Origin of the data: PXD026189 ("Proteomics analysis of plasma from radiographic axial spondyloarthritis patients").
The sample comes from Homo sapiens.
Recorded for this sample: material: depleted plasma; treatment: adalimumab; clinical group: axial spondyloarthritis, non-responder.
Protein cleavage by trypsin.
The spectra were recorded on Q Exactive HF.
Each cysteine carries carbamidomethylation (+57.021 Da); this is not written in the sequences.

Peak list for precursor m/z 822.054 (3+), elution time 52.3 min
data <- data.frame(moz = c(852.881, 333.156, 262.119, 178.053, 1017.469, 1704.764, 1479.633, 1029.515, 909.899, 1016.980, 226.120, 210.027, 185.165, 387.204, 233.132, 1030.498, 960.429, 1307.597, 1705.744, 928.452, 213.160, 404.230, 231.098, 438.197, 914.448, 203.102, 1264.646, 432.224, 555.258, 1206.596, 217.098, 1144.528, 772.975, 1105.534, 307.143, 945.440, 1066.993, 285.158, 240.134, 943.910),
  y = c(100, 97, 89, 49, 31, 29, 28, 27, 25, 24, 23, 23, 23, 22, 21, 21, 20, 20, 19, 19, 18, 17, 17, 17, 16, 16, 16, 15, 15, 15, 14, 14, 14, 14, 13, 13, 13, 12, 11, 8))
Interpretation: FNAVLTNPQGDYDTSTGKFTCK
Match confidence: almost certain
Other possibilities: none in contention
Modifications: only the fixed ones; Elemental formula: C107H162N28O37S; Calculated mass: 2463.1376 Da; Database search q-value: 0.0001; Protein's organism: Homo sapiens; Neutral mass: 2463.140 Da
Fragment matches: y2+ (307.143), y4+ (555.258), y8+ (928.452), y9+ (1029.515), y10+ (1144.528), y11+ (1307.597), y13+ (1479.633), y15+ (1704.764), y15++ (852.881), y16++ (909.899), y17++ (960.429), y18++ (1016.980), b2+ (262.119), b3+ (333.156), b4+ (432.224), a4+ (404.230), int. VL-CO (185.165), int. VL (213.160), int. PQ (226.120), int. NAV (285.158)